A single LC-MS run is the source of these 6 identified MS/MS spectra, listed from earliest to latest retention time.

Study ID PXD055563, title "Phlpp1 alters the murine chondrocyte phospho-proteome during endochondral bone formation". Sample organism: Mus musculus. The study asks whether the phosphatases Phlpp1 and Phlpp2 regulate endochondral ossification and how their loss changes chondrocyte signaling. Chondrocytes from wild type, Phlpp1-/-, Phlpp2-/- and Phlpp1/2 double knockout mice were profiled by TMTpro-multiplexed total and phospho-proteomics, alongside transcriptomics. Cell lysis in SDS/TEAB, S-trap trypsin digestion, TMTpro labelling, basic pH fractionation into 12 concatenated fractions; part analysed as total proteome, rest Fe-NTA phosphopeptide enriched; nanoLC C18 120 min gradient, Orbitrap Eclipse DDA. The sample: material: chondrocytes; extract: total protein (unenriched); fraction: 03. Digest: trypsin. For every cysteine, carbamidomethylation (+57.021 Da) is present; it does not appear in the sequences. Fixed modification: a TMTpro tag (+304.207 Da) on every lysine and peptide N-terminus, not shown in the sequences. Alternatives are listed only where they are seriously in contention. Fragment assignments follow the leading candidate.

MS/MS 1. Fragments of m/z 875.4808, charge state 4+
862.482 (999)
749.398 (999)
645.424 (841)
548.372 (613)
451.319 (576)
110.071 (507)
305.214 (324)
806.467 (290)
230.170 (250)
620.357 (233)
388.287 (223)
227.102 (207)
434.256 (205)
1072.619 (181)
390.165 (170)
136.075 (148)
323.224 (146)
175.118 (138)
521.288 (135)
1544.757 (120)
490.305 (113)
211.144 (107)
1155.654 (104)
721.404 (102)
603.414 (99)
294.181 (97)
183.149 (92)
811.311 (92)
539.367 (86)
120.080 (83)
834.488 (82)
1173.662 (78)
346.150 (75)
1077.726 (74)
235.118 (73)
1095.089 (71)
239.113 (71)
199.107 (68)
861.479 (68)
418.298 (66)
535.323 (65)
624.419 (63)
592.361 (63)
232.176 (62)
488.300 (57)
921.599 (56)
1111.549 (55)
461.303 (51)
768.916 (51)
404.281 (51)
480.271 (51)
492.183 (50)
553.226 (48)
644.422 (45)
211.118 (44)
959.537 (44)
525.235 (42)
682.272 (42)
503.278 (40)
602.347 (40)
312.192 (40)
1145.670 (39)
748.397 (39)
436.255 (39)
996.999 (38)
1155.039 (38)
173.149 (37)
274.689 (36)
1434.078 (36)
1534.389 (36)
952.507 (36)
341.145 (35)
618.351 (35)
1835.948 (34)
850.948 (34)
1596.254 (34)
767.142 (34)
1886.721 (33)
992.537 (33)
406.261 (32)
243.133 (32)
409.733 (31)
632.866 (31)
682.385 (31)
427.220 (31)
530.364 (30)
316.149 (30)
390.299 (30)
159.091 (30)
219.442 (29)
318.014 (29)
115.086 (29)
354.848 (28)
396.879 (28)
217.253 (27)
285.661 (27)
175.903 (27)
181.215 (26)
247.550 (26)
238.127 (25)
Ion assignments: 862.482 (b5), 749.398 (b4), 645.424 (y3), 548.372 (y2), 451.319 (y1), 110.071 (imm. H), 305.214 (tag ion), 620.357 (b3), 227.102 (int(PE)), 434.256 (b1), 1072.619 (b7), 390.165 (int(PEY)), 136.075 (imm. Y), 521.288 (b2), 211.144 (int(LP)), 1155.654 (b8-H2O), 721.404 (a4), 603.414 (int(GIK)), 294.181 (int(PLT-H2O)), 183.149 (int(LP-CO)), 811.311 (int(PEYYEE)), 539.367 (y4^2), 834.488 (a5), 1173.662 (b8), 1077.726 (y4), 235.118 (int(HP)), 1095.089 (y13^2), 239.113 (int(TH)), 199.107 (int(PE-CO)), 624.419 (y6^2), 592.361 (a3), 768.916 (b11^2), 553.226 (int(PEYY)), 211.118 (int(TH-CO)), 959.537 (b6), 682.272 (int(PEYYE)), 503.278 (b2-H2O), 602.347 (b3-H2O), 312.192 (int(PLT)), 1145.670 (a8), 1155.039 (b17^2), 274.689 (y2^2), 406.261 (a1), 243.133 (int(EL)), 530.364 (y2-H2O), 316.149 (int(SVE))
What it could be:
1. ESVELPLTHPEYYEEMGIKPPK, probability 0.99
Mods: only the fixed ones
Chemical formula: C142[13C]21H255N29[15N]6O46S
Precursor mass error: +0.1 ppm

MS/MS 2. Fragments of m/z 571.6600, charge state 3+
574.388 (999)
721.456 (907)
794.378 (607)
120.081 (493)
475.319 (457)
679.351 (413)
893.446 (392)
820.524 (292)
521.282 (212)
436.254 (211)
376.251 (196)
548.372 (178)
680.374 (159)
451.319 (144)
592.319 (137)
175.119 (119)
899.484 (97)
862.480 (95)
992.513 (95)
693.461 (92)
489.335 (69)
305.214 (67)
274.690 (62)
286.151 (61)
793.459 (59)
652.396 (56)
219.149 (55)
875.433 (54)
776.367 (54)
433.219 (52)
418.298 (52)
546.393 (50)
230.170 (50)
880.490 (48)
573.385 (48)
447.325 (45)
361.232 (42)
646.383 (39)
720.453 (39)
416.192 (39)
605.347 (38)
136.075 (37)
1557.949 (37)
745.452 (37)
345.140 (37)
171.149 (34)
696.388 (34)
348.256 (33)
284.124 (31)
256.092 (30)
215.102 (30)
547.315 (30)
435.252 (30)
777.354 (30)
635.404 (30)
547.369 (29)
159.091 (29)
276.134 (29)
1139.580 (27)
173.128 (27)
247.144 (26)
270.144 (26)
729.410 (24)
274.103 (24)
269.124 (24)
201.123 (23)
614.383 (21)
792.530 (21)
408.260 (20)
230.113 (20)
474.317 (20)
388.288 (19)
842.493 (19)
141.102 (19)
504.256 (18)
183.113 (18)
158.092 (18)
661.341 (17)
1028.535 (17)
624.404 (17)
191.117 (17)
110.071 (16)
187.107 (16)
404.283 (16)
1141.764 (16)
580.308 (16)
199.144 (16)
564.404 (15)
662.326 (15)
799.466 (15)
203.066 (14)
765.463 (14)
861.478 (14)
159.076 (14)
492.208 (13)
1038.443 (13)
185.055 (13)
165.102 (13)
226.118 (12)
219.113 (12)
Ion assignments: 574.388 (b3), 721.456 (b4), 794.378 (y7), 120.081 (imm. F), 475.319 (b2), 679.351 (y6), 893.446 (y8), 820.524 (b5), 521.282 (y4), 376.251 (b1), 592.319 (y5), 175.119 (y1), 992.513 (y9), 693.461 (a4), 305.214 (tag ion), 286.151 (y2-NH3), 219.149 (int(VF-CO)), 875.433 (y8-H2O), 776.367 (y7-H2O), 433.219 (y3-NH3), 546.393 (a3), 447.325 (a2), 345.140 (int(DSAA)), 171.149 (int(VV-CO)), 348.256 (a1), 256.092 (int(DSA-H2O)), 215.102 (int(VD)), 777.354 (y7-NH3), 276.134 (int(FQ)), 1139.580 (y10), 247.144 (int(VF)), 274.103 (int(DSA)), 792.530 (a5), 230.113 (int(SAA)), 504.256 (y4-NH3), 158.092 (y1-NH3), 661.341 (y6-H2O), 191.117 (int(AF-CO)), 187.107 (int(VD-CO)), 199.144 (int(VV)), 662.326 (y6-NH3), 203.066 (int(DS)), 159.076 (int(SA)), 185.055 (int(DS-H2O)), 219.113 (int(AF))
What it could be:
1. AVVFVVDSAAFQR, probability 0.99
Mods: only the fixed ones
Chemical formula: C73[13C]7H126N18[15N]2O21
Precursor mass error: -0.0 ppm
Probably mixed in: MPFLSISSPK, charge 3, m/z 572.34; its peaks: 451.319 (y1), 548.372 (y2), 635.404 (y3), 680.374 (b3), 793.459 (b4), 880.490 (b5)

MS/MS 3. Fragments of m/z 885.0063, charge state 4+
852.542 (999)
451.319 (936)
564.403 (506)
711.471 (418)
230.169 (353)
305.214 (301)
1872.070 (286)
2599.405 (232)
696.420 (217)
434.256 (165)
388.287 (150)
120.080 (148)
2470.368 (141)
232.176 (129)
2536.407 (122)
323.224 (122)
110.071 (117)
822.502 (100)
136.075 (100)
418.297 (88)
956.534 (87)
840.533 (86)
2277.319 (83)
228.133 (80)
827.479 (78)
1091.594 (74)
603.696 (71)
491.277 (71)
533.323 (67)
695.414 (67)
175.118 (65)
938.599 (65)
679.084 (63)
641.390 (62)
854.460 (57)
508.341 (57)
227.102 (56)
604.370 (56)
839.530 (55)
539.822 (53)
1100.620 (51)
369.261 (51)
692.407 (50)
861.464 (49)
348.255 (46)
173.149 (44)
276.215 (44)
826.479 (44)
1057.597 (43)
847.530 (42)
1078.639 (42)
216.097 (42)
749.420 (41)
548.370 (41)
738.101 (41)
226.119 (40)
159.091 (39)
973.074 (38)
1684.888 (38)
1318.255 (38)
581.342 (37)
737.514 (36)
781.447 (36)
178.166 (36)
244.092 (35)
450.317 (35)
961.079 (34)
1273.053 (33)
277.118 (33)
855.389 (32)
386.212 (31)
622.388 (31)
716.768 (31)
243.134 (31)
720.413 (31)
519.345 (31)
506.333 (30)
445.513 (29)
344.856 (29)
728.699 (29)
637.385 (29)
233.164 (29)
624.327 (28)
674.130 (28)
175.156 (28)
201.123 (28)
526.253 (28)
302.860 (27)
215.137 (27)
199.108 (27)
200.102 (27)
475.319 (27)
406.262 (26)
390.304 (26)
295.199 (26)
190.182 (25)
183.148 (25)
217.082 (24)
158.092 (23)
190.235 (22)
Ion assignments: 852.542 (b2), 451.319 (y1), 564.403 (y2), 711.471 (y3), 305.214 (tag ion), 1872.070 (b8), 2599.405 (b14), 120.080 (imm. F), 2470.368 (b13), 822.502 (y4-NH3), 2277.319 (b12-CH4SO), 228.133 (int(IN)), 938.599 (y5), 227.102 (int(PE)), 839.530 (y4), 539.822 (b4^2), 369.261 (b1^2), 1078.639 (b4), 216.097 (int(NE-CO)), 738.101 (b11^3), 737.514 (b1), 244.092 (int(NE)), 199.108 (int(PE-CO))
What it could be:
1. KDPEM[+15.9949]VKDIINEEEVQFLK, probability 0.99
Mods: oxidation on M5
Chemical formula: C134[13C]28H266N28[15N]8O47S
Precursor mass error: +0.2 ppm

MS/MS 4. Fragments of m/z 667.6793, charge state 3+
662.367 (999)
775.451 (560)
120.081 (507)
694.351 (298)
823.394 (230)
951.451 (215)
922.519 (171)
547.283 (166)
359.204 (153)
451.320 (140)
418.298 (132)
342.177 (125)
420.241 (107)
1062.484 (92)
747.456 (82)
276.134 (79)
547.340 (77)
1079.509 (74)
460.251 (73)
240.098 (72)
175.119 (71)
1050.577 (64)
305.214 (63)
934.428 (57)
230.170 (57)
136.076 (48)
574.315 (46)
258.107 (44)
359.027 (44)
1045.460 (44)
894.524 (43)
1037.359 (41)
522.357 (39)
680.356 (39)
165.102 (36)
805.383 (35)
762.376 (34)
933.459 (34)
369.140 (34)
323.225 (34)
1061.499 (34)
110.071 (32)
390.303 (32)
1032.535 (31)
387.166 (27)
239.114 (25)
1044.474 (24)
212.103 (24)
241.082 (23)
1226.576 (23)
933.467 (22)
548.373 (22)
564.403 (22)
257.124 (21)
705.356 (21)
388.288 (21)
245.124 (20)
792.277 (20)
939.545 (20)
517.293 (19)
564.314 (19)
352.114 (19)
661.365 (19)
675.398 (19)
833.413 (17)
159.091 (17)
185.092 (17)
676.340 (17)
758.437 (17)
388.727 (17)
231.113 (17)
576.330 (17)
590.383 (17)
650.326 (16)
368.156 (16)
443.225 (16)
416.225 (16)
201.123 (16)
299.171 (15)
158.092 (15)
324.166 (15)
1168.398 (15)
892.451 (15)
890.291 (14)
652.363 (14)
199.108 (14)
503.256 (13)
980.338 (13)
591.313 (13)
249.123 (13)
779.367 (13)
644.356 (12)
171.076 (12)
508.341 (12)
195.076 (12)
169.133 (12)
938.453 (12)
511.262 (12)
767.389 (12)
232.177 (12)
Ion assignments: 662.367 (b3), 775.451 (b4), 120.081 (imm. F), 694.351 (y6), 823.394 (y7), 951.451 (y8), 922.519 (b5), 547.283 (y5), 359.204 (y3), 418.298 (b1), 342.177 (y3-NH3), 1062.484 (y9-NH3), 747.456 (a4), 276.134 (int(FQ)), 547.340 (b2), 1079.509 (y9), 460.251 (y4), 240.098 (int(QE-H2O)), 175.119 (y1), 1050.577 (b6), 305.214 (tag ion), 934.428 (y8-NH3), 258.107 (int(QE)), 894.524 (a5), 805.383 (y7-H2O), 1061.499 (y9-H2O), 390.303 (a1), 1226.576 (y10), 257.124 (int(QQ)), 245.124 (y2-NH3), 185.092 (int(PS)), 676.340 (y6-H2O), 443.225 (y4-NH3), 158.092 (y1-NH3), 199.108 (int(TP)), 644.356 (b3-H2O)
What it could be:
1. LEDIFQQEFSTPSR, probability 0.99
Mods: only the fixed ones
Chemical formula: C83[13C]7H138N20[15N]2O29
Precursor mass error: -0.7 ppm

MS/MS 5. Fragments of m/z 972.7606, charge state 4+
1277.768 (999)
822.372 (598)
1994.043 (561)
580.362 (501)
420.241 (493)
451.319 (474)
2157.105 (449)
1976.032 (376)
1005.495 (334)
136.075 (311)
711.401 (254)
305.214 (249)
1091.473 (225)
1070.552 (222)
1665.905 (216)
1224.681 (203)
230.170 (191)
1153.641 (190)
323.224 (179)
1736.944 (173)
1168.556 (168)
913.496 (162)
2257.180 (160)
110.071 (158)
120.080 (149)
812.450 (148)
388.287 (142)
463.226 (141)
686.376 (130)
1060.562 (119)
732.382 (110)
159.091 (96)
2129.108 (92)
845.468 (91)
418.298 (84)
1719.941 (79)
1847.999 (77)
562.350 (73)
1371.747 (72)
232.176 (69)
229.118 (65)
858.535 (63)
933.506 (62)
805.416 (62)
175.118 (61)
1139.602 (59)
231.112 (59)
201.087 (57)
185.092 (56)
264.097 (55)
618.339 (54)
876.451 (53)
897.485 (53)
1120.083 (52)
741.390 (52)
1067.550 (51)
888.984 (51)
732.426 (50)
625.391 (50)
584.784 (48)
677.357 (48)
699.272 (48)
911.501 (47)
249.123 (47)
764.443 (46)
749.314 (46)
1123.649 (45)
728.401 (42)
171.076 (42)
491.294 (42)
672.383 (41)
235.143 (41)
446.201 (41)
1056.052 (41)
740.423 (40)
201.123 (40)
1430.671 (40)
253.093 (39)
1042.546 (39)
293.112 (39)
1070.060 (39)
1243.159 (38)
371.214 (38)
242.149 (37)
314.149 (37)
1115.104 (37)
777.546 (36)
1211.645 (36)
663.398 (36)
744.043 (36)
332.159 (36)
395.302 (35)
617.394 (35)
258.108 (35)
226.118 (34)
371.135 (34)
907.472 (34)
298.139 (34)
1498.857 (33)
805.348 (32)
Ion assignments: 1277.768 (b6), 1994.043 (b13), 580.362 (y2), 420.241 (b1), 451.319 (y1), 2157.105 (b14), 1976.032 (b13-H2O), 136.075 (imm. Y), 711.401 (y3), 305.214 (tag ion), 1070.552 (b14-NH3^2), 1665.905 (b9), 1736.944 (b10), 913.496 (y5), 120.080 (imm. F), 812.450 (y4), 1060.562 (y6), 732.382 (b4), 159.091 (imm. W), 2129.108 (a14), 845.468 (b5), 562.350 (y2-H2O), 229.118 (int(VE)), 858.535 (int(PTNIK)), 231.112 (int(FT-H2O)), 201.087 (int(EA)), 618.339 (b3), 897.485 (b11^2), 1120.083 (b15-NH3^2), 249.123 (int(FT)), 740.423 (b7^2), 201.123 (int(VE-CO)), 1042.546 (y6-H2O), 293.112 (int(EY)), 1070.060 (b14-H2O^2), 258.108 (int(GEA))
What it could be:
1. DPTNIKW[+15.9949]GEAGAEYVVESTGVFTTMEK, probability 0.99
Mods: oxidation on W7
Chemical formula: C155[13C]21H274N34[15N]6O55S
Precursor mass error: +0.3 ppm

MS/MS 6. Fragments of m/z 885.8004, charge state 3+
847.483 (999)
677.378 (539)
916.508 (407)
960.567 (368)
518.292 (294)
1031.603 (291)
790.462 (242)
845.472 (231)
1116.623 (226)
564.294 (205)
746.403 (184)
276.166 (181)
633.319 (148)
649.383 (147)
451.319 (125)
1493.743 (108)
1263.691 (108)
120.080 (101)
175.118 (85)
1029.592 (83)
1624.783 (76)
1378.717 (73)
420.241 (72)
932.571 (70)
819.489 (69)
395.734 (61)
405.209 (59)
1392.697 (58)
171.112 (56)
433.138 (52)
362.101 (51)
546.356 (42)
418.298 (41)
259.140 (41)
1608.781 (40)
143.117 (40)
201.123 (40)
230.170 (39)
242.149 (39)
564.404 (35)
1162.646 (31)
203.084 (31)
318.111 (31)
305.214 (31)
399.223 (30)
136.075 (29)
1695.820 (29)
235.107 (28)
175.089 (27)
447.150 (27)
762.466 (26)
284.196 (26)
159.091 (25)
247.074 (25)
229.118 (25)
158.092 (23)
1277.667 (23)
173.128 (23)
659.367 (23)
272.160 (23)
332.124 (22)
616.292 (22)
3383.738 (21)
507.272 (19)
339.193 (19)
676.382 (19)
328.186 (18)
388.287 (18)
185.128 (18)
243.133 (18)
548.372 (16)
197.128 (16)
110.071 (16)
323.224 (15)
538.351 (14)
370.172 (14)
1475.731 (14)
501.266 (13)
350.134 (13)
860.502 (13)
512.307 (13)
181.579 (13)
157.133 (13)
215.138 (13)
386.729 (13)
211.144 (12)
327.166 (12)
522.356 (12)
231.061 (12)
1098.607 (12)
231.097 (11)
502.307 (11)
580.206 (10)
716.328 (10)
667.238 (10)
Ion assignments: 847.483 (b6), 677.378 (b4), 916.508 (y8), 960.567 (b7), 518.292 (y4), 1031.603 (b8), 790.462 (b5), 845.472 (y7), 1116.623 (y10), 564.294 (b3), 746.403 (y6), 276.166 (y2), 633.319 (y5), 649.383 (a4), 1493.743 (y13), 1263.691 (y11), 120.080 (imm. F), 175.118 (y1), 1029.592 (y9), 1624.783 (y14), 1378.717 (y12), 420.241 (b1), 932.571 (a7), 819.489 (a6), 405.209 (y3), 1392.697 (b11), 171.112 (int(GI)), 433.138 (int(AMDD)), 362.101 (int(MDD)), 259.140 (y2-NH3), 1608.781 (b13-H2O), 143.117 (int(GI-CO)), 201.123 (int(SI)), 242.149 (int(GLA)), 1162.646 (b9), 203.084 (int(AM)), 318.111 (int(AMD)), 305.214 (tag ion), 399.223 (int(AVLD)), 1695.820 (y15), 235.107 (int(FS)), 175.089 (int(AM-CO)), 762.466 (a5), 284.196 (int(GIL)), 247.074 (int(MD)), 229.118 (int(LD)), 158.092 (y1-NH3), 1277.667 (b10), 173.128 (int(SI-CO)), 659.367 (b4-H2O), 272.160 (int(SIA)), 332.124 (int(DFS-H2O)), 616.292 (y5-NH3), 507.272 (b2), 328.186 (int(VLD)), 185.128 (int(LA)), 243.133 (int(IE)), 1475.731 (y13-H2O), 501.266 (y4-NH3), 350.134 (int(DFS)), 157.133 (int(LA-CO)), 215.138 (int(IE-CO)), 231.061 (int(DD)), 1098.607 (y10-H2O), 231.097 (int(ET))
What it could be:
1. DSGILGLAMDDFSIAVLDIETR, probability 0.99
Mods: only the fixed ones
Chemical formula: C110[13C]7H192N26[15N]2O39S
Precursor mass error: -0.2 ppm